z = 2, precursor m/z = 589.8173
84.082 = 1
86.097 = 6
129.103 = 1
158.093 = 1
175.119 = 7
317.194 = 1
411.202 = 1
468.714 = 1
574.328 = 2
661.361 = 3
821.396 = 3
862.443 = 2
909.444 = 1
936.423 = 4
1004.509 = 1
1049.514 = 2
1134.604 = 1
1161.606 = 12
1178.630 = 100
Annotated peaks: 175.119 y1 +R; 317.194 y3 +AA; 909.444 y8; 862.443 b7; 1004.509 b9 +AA; 158.093 y1-NH3; 1178.630 prec; 86.097 imm(L/I)
Matches:
* RLTAQYEAAR, 0.90
Mods: none
Matched intensity: 78%
Backbone bonds with an ion: 3 of 9
Measured neutral mass: 1177.620 Da

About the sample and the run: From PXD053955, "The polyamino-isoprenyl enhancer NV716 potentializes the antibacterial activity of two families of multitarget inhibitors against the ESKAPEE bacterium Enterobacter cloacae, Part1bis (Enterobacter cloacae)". Sample organism: Enterobacter cloacae. Recorded for this sample: strain: ATCC 23355; material: cell lysate; extract: streptavidin enrichment of click-labelled proteins. For digestion, trypsin was used. Instrument for these spectra: Q Exactive Plus. Multiply charged fragments may be listed at their singly charged m/z, since the data were charge-deconvoluted.